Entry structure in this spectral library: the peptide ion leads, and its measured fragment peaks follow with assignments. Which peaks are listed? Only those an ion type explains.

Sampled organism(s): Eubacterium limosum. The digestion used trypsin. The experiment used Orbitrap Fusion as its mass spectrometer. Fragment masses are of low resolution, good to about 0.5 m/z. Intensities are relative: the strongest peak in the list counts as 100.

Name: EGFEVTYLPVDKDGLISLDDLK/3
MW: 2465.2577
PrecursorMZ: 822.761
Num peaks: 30
445.27 6 b4-H2O
490.25 8 y4
544.24 7 b5-H2O
603.35 11 y5
645.34 5 b6-H2O
690.31 52 y6
691.36 13 y6 iso1
755.50 14 y14-H2O++
764.53 57 y14++
803.39 37 y7
804.42 20 y7 iso1
808.32 6 b7-H2O
832.66 12 b15++
880.08 12 b16-H2O++
889.07 23 b16++
902.60 31 y16++
916.41 5 y8
921.42 14 b8-H2O
923.61 7 b17-H2O++
932.56 10 b17++
939.37 9 b8
940.48 5 b8 iso1
944.16 10 y17-H2O++
953.13 100 y17++
989.23 4 b18++
1002.65 26 y18++
1067.22 20 y19++
1104.21 9 b20++
1532.64 12 b14-H2O
1646.67 5 b15-NH3
Assignment confidence: almost certain, 99%

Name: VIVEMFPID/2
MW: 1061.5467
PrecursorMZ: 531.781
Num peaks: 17
213.13 2 b2
312.30 3 b3
344.14 72 y3
441.32 4 b4
473.25 3 y4-H2O
491.21 100 y4
492.20 23 y4 iso1
523.01 39 p-H2O++
572.26 87 b5
573.27 26 b5 iso1
622.28 4 y5
719.34 66 b6
720.38 29 b6 iso1
751.28 4 y6
850.48 5 y7
929.41 56 b8
930.44 20 b8 iso1
Assignment confidence: almost certain, 99%

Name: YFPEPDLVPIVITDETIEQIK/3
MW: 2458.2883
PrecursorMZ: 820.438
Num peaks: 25
283.10 4 a2
311.07 4 b2
388.30 6 y3
517.23 24 y4
518.30 7 y4 iso1
537.26 5 b4
630.41 9 y5
731.39 11 y6
743.17 8 b13++
750.16 36 y13++
860.53 6 y7
862.37 9 b7
863.38 5 b7 iso1
915.57 11 b16++
961.38 61 b8
972.38 10 b17++
975.48 8 y8
1036.64 6 b18++
1075.23 49 y19++
1100.79 17 b19++
1157.21 100 b20++
1171.54 5 b10
1189.63 5 y10
1270.57 11 b11
1383.74 6 b12
Assignment confidence: almost certain, 99%